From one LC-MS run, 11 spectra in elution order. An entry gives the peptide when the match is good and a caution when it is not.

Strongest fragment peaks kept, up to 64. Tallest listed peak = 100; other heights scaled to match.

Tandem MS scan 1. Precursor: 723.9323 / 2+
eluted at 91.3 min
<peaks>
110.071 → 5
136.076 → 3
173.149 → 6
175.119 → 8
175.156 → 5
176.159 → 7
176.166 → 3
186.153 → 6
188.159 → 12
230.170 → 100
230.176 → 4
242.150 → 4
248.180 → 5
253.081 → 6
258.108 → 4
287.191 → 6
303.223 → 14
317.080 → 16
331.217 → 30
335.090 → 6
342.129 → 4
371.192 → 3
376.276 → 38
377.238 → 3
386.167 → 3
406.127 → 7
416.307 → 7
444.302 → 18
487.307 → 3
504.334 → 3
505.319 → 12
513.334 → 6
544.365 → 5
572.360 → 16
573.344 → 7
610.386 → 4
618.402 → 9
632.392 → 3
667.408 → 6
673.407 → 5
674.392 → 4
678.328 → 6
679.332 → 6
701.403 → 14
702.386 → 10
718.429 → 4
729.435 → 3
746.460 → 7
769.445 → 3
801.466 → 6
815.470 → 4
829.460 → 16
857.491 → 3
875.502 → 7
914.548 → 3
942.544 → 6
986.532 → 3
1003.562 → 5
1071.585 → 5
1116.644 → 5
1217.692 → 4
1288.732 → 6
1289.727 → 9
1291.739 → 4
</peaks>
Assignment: [+229.1629]-TLQEQLEK[+229.1629]
Est. probability: 95%
Error: +0.4 ppm; Cleavages seen: 7 of 7; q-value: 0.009
Labelled peaks:
230.170,intact tag
242.150,int. LQ
258.108,int. QE
303.223,a1
331.217,b1
371.192,int. LQE
376.276,y1
386.167,int. QEQ
416.307,a2
444.302,b2
487.307,y2-H2O
505.319,y2
544.365,a3
572.360,b3
618.402,y3
673.407,a4
701.403,b4
729.435,y4-NH3
746.460,y4
801.466,a5
829.460,b5
857.491,y5-H2O
875.502,y5
914.548,a6
942.544,b6
986.532,y6-NH3
1003.562,y6
1071.585,b7
1116.644,y7

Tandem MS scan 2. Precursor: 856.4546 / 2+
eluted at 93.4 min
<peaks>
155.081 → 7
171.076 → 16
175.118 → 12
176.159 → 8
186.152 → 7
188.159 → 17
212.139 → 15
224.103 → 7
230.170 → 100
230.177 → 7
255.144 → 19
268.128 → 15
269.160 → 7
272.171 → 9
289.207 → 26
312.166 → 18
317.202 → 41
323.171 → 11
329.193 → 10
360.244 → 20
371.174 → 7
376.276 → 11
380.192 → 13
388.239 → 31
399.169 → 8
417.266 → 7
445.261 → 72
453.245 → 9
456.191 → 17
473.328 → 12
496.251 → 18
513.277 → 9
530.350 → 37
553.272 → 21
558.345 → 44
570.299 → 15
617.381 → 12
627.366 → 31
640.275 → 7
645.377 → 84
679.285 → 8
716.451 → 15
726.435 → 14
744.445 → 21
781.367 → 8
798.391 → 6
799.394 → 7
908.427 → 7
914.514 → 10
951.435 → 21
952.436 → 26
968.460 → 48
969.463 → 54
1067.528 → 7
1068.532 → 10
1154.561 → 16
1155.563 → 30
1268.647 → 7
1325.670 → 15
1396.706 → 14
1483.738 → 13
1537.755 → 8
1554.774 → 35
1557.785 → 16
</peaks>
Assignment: [+229.1629]-SAGISVP[+15.9949]GPMGPSGPR
Est. probability: 90%
Also possible: [+229.1629]-SAGISVPGPM[+15.9949]GPSGPR, probability 5%
Error: +1.2 ppm; Cleavages seen: 12 of 15; Protein match: Alpha1 chain of type I collagen (COL1A1, A0A1S7J210)
Labelled peaks (first sequence):
155.081,int. GP
171.076,int. P[+15.9949]G
175.118,y1
230.170,intact tag
255.144,y2-NH3
268.128,int. P[+15.9949]GP
272.171,y2
289.207,a1
312.166,y3-NH3
317.202,b1
329.193,y3
360.244,a2
388.239,b2
399.169,int. P[+15.9949]GPM
417.266,a3
445.261,b3
456.191,int. P[+15.9949]GPMG
496.251,y5-NH3
513.277,y5
530.350,a4
553.272,y6-NH3
558.345,b4
570.299,y6
617.381,a5
627.366,b5-H2O
645.377,b5
716.451,a6
726.435,b6-H2O
744.445,b6
781.367,y8-NH3
798.391,y8
914.514,b8
951.435,y10-NH3
968.460,y10
969.463,y10 13C
1067.528,y11
1154.561,y12

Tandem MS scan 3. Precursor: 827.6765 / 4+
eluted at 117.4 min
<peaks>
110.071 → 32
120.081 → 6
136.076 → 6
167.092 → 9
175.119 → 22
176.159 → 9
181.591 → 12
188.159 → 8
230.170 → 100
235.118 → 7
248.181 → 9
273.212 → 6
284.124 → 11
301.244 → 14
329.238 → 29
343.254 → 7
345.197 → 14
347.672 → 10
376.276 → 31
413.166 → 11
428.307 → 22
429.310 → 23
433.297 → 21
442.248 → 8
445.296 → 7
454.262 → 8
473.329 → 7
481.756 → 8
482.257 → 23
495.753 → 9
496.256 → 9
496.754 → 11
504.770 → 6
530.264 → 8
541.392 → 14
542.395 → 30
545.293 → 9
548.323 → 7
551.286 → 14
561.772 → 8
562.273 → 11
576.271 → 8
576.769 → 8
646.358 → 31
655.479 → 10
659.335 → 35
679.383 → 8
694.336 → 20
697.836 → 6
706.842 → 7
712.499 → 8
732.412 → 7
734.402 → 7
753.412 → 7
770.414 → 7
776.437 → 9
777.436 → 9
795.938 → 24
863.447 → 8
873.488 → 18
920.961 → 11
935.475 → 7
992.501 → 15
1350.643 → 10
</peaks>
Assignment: [+229.1629]-K[+229.1629]TQTVC[+57.0215]DFTNGELVQHQEWDGK[+229.1629]
Est. probability: 90%
Error: -4.3 ppm; Cleavages seen: 9 of 21; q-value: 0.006
Labelled peaks:
110.071,imm H
120.081,imm F
230.170,intact tag
376.276,y1
433.297,y2
496.256,y6 2+
496.754,y6 2+ 13C
548.323,y3
646.358,b7 2+
734.402,y4
770.414,b9 2+
863.447,y5
935.475,y14 2+

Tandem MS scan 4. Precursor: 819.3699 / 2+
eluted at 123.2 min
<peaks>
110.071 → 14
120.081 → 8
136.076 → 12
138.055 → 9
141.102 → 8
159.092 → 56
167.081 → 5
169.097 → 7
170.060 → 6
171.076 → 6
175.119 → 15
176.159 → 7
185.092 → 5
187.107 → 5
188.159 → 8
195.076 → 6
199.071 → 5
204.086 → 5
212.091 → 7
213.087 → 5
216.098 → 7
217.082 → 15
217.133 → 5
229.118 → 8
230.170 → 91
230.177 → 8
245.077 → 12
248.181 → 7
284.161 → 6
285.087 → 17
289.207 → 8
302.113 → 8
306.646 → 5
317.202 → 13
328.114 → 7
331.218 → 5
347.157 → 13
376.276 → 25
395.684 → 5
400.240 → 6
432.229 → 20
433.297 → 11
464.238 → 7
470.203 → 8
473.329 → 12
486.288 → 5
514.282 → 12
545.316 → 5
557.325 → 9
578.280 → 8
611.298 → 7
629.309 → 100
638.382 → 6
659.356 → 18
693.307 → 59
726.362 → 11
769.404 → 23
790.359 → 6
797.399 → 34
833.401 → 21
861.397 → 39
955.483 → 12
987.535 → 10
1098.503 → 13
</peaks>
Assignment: [+229.1629]-SM[+15.9949]NDPAWDETNL
Est. probability: 70%
Labelled peaks:
159.092,imm W
229.118,y2-NH3
230.170,intact tag
289.207,a1
317.202,b1
400.240,b2-CH4SO
464.238,b2
470.203,int. DPAW
514.282,b3-CH4SO
578.280,b3
629.309,b4-CH4SO
693.307,b4
726.362,b5-CH4SO
790.359,b5
797.399,b6-CH4SO
833.401,a6
861.397,b6
1098.503,b8-CH4SO

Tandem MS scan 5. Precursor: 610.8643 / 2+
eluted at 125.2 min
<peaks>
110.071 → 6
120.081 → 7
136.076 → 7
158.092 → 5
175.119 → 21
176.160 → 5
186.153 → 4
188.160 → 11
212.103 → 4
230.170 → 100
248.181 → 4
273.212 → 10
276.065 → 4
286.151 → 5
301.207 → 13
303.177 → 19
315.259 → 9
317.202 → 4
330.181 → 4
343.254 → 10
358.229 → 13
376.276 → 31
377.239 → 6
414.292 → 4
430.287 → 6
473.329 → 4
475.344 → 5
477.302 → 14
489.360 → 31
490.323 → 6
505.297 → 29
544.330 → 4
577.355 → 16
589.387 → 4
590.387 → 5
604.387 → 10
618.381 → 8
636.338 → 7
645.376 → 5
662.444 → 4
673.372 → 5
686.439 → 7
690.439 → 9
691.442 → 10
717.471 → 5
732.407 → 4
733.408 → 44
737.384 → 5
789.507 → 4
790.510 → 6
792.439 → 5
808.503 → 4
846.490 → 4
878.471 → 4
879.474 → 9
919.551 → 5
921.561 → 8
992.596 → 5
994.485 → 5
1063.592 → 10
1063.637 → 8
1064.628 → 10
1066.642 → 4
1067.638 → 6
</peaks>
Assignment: [+229.1629]-IFSIVEQR
Est. probability: 90%
Error: +1.1 ppm; Cleavages seen: 7 of 7; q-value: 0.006
Labelled peaks:
120.081,imm F
158.092,y1-NH3
175.119,y1
230.170,intact tag
286.151,y2-NH3
303.177,y2
315.259,a1
343.254,b1
490.323,b2
577.355,b3
662.444,a4
690.439,b4
789.507,b5
878.471,y7
Likely co-fragmented peptide: [+229.1629]-AGFLDLK[+229.1629] [z=2] - b2 358.229, y1 376.276, y2 489.360, b3 505.297, y3 604.387, b4 618.381, y4 717.471, b5 733.408, b6 846.490, y6 921.561

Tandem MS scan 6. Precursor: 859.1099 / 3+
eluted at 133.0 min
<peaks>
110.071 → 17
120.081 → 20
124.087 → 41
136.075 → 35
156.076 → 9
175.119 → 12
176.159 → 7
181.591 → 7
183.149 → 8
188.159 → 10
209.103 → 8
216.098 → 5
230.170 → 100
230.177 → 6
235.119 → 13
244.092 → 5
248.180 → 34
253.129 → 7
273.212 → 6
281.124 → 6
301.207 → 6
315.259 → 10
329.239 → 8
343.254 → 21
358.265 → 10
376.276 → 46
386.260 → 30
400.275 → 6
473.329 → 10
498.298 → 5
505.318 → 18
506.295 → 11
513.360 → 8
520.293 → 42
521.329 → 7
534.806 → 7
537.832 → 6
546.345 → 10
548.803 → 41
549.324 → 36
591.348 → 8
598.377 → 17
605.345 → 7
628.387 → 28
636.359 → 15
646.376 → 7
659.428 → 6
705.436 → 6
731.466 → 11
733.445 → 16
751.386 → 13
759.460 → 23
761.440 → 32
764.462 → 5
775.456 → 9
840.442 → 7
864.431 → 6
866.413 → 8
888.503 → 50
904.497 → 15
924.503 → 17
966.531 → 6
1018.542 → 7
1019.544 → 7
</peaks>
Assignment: [+42.0106]-K[+229.1629]YPIEHGIVTNWDDMEK[+229.1629]
Est. probability: 85%
Error: -4.5 ppm; Cleavages seen: 9 of 16; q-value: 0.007
Labelled peaks:
110.071,imm H
136.075,imm Y
230.170,intact tag
358.265,y1-H2O
376.276,y1
400.275,b1
505.318,y2
520.293,b6 2+
548.803,b7 2+
605.345,b8 2+
636.359,y3
751.386,y4
866.413,y5

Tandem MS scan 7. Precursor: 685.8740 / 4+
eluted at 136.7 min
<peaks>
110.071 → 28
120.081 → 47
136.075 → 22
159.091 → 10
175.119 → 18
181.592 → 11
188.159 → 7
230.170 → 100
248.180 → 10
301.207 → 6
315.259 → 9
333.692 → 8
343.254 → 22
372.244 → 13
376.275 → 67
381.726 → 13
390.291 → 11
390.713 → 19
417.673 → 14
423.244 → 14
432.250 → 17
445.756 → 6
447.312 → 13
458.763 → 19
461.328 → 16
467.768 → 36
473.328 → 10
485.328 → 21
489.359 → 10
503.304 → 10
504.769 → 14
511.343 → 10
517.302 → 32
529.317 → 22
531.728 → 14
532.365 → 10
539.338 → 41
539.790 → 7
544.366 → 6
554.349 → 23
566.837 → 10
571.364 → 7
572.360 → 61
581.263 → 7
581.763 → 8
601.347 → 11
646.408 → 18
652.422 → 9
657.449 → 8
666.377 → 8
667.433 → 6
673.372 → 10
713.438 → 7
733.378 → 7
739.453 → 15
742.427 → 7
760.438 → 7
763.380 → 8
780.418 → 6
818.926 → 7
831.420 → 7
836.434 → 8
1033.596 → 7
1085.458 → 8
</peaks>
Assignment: [+229.1629]-LPAHNTAVVSSNTDFAFSLYK[+229.1629]
Est. probability: 99%
Error: +1.1 ppm; Cleavages seen: 12 of 20; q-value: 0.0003
Labelled peaks:
110.071,imm H
120.081,imm F
136.075,imm Y
230.170,intact tag
315.259,a1
343.254,b1
376.275,y1
381.726,b5 2+
423.244,b6-H2O 2+
432.250,b6 2+
458.763,b7-H2O 2+
467.768,b7 2+
511.343,b3
517.302,b8 2+
539.338,y2
566.837,b9 2+
601.347,b10-H2O 2+
652.422,y3
739.453,y4
818.926,b14 2+
1033.596,b8

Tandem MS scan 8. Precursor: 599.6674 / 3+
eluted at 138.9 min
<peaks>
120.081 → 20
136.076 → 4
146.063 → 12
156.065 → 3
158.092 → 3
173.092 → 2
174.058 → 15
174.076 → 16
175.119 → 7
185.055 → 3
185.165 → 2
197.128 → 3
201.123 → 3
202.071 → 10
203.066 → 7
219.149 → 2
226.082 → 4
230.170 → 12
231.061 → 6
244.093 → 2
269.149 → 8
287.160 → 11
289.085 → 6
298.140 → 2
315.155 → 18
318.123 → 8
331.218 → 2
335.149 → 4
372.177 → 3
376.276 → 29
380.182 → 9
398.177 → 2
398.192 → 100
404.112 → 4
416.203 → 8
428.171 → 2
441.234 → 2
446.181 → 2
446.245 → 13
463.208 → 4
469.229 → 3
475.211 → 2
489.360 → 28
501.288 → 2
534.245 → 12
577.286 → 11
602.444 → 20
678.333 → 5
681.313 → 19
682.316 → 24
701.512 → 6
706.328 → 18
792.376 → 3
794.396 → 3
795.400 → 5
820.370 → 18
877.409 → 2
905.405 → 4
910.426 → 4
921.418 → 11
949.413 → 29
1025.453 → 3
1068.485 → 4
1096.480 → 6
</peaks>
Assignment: [+229.1629]-TDMENEFVIIK[+229.1629]
Est. probability: 99%
Error: +0.4 ppm; Cleavages seen: 10 of 10; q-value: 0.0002
Labelled peaks:
120.081,imm F
230.170,intact tag
331.218,b1
376.276,y1
446.245,b2
489.360,y2
577.286,b3
602.444,y3
678.333,a4
701.512,y4
706.328,b4
792.376,a5
820.370,b5
921.418,a6
949.413,b6
1068.485,a7
1096.480,b7

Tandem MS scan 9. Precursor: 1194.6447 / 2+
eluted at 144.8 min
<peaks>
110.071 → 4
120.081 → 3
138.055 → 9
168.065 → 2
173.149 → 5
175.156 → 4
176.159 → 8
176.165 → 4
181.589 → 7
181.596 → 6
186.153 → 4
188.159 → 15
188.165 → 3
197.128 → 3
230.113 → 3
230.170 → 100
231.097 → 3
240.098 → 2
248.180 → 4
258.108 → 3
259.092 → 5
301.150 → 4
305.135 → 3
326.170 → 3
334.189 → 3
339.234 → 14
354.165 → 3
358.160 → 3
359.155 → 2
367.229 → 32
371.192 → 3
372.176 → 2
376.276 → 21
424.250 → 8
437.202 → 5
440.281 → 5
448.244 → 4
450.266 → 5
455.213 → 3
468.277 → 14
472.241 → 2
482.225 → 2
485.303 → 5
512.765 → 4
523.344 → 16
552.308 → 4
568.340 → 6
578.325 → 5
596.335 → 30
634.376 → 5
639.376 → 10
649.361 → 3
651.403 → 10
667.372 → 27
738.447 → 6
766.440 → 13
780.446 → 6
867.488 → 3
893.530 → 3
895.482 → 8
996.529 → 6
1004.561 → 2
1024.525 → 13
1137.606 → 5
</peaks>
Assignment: [+229.1629]-HTQAVEELTEQLEQFK[+229.1629]
Est. probability: 99%
Error: +0.4 ppm; Cleavages seen: 13 of 15; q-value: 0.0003
Labelled peaks:
110.071,imm H
120.081,imm F
230.113,int. TQ
230.170,intact tag
231.097,int. TE
240.098,int. EQ-H2O
258.108,int. EQ
259.092,int. EE
301.150,int. TQA
339.234,a1
354.165,int. EEL-H2O
358.160,int. VEE
359.155,int. TEQ
367.229,b1
371.192,int. EQL
372.176,int. EEL
376.276,y1
440.281,a2
450.266,b2-H2O
468.277,b2
472.241,int. LTEQ
523.344,y2
568.340,a3
578.325,b3-H2O
596.335,b3
634.376,y3-NH3
639.376,a4
649.361,b4-H2O
651.403,y3
667.372,b4
738.447,a5
766.440,b5
780.446,y4
867.488,a6
893.530,y5
895.482,b6
996.529,a7
1004.561,y6-NH3
1024.525,b7
1137.606,b8

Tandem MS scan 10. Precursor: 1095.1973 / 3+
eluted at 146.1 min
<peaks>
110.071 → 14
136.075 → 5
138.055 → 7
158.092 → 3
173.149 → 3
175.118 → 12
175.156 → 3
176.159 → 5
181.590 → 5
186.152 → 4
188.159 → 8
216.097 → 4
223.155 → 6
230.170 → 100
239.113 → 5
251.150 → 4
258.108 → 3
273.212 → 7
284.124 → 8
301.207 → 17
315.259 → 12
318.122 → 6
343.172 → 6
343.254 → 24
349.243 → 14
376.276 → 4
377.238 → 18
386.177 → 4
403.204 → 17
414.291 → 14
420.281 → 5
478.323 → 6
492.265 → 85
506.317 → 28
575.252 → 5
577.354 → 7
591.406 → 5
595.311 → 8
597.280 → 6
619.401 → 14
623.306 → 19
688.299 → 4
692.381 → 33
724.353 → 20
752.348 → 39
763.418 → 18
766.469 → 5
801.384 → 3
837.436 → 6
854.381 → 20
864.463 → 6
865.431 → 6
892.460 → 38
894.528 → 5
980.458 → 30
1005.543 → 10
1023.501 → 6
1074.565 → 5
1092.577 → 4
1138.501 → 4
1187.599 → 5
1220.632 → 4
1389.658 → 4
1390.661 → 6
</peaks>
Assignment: [+229.1629]-ALYDAELSQM[+15.9949]QTHISDTSVVLSMDNNR
Est. probability: 50%
Also possible: [+229.1629]-ALYDAELSQMQTHISDTSVVLSM[+15.9949]DNNR, probability 40%
Labelled peaks (first sequence):
110.071,imm H
136.075,imm Y
158.092,y1-NH3
175.118,y1
230.170,intact tag
273.212,a1
301.207,b1
386.177,y3-NH3
403.204,y3
414.291,b2
577.354,b3
692.381,b4
763.418,b5
864.463,a6
892.460,b6
1005.543,b7
1074.565,b8-H2O
1092.577,b8
1220.632,b9
Likely co-fragmented peptide: [+229.1629]-LYIFQASPADAGEYVC[+57.0215]R [z=2] - b2 506.317, y4 597.280, b3 619.401, b4 766.469, y7 854.381, b5 894.528

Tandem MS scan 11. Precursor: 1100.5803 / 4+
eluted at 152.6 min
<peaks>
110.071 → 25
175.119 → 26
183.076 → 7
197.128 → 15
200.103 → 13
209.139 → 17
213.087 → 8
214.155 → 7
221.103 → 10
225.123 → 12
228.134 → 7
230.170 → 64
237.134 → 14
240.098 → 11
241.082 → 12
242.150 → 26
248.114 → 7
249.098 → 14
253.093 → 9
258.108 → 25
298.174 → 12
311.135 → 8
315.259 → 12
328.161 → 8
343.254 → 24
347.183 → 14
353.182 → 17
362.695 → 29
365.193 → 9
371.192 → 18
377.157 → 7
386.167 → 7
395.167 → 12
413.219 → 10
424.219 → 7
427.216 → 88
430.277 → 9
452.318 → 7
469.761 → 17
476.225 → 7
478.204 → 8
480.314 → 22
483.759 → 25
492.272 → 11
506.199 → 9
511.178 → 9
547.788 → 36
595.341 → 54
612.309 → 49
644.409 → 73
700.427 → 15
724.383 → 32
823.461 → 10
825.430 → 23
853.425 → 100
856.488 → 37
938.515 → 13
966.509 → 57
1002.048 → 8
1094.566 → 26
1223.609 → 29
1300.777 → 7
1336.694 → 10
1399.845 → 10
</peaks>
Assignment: [+229.1629]-LHDEEIQELQAQIQEQHVQIDMDVSK[+229.1629]PDLTAALR
Est. probability: 90%
Error: +0.6 ppm; Cleavages seen: 16 of 33; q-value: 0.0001
Labelled peaks:
110.071,imm H
175.119,y1
200.103,int. QA
209.139,int. HV-CO
213.087,int. PD
214.155,int. IQ-CO
228.134,int. VQ
230.170,intact tag
237.134,int. HV
240.098,int. QE-H2O
242.150,int. IQ
253.093,int. HD
258.108,int. QE
298.174,b3 2+
315.259,a1
328.161,int. QAQ
343.254,b1
353.182,int. EIQ-H2O
362.695,b4 2+
365.193,int. QHV
371.192,int. EIQ
377.157,int. EQH-H2O
386.167,int. QEQ
395.167,int. EQH
427.216,b5 2+
430.277,y4
452.318,a2
480.314,b2
483.759,b6 2+
511.178,int. HDEE
547.788,b7 2+
595.341,b3
612.309,b8 2+
644.409,y6
700.427,y11 2+
724.383,b4
823.461,y13 2+
825.430,a5
853.425,b5
856.488,y8
938.515,a6
966.509,b6
1094.566,b7
1223.609,b8
1300.777,y10
1336.694,b9
1399.845,y11

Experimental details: This sample is of Sus scrofa domesticus origin. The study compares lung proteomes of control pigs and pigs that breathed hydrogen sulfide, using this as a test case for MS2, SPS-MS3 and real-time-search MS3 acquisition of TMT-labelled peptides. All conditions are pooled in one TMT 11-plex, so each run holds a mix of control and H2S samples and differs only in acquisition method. The sample: material: lung tissue; tmt mix: control and hydrogen sulfide inhalation lung samples; fraction: fraction 4. Proteolysis: trypsin. Tandem mass spectra were obtained on Orbitrap Fusion Lumos by means of HCD fragmentation.